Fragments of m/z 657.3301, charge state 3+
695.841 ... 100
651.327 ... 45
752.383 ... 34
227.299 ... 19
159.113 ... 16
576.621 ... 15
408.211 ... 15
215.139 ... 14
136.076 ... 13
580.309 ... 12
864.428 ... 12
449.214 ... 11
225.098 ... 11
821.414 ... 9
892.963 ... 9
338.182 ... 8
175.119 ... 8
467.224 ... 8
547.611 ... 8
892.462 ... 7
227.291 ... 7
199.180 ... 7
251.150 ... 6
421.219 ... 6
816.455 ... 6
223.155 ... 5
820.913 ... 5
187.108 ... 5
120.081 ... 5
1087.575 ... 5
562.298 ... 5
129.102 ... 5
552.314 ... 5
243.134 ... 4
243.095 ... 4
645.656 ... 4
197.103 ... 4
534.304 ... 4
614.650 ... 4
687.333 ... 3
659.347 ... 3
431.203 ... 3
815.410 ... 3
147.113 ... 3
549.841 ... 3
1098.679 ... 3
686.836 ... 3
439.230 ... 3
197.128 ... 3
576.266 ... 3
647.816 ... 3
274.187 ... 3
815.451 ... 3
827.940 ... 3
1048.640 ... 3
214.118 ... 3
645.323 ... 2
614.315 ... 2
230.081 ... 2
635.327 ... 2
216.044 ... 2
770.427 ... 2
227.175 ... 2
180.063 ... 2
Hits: {"ELSHLPSLYDYSAYRR": "90%"}
Modified residues: none; Chemical formula: C89H132N24O27; Calculated mass: 1968.9694 Da; Mass error: -0.5 ppm; Matched intensity: 71%; From protein: Complement component C7 (C7, P10643); Protein positions: 279-294; Observed mass: 1968.968 Da; Stretches of unproven order: P6-D10, Y11-R15
Interpreted peaks: 136.076 = Y immonium, 175.119 = y1, 197.103 = internal SH-CO, 215.139 = a2, 223.155 = internal HL-CO, 225.098 = internal SH, 243.134 = b2, 251.150 = internal HL, 338.182 = internal LSH, 408.211 = y6(2+), 439.230 = a4, 449.214 = b4-H2O, 467.224 = b4, 547.611 = y13(3+), 552.314 = a5, 562.298 = b5-H2O, 576.266 = internal PSLYD, 576.621 = y14(3+), 580.309 = b5, 614.315 = y15(3+), 614.650 = y15(3+) M+1, 635.327 = y5-NH3, 651.327 = prec-H2O(3+), 659.347 = b6-H2O, 686.836 = y11-H2O(2+), 687.333 = y11-NH3(2+), 695.841 = y11(2+), 752.383 = y12(2+), 815.410 = y6, 820.913 = y13(2+), 821.414 = y13(2+) M+1, 864.428 = y14(2+)

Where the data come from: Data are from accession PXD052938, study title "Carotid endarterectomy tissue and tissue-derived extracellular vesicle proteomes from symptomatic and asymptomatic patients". This one is from Homo sapiens. Protease used: trypsin. Mass spectrometer: Orbitrap Exploris 480. Fragmentation method: HCD.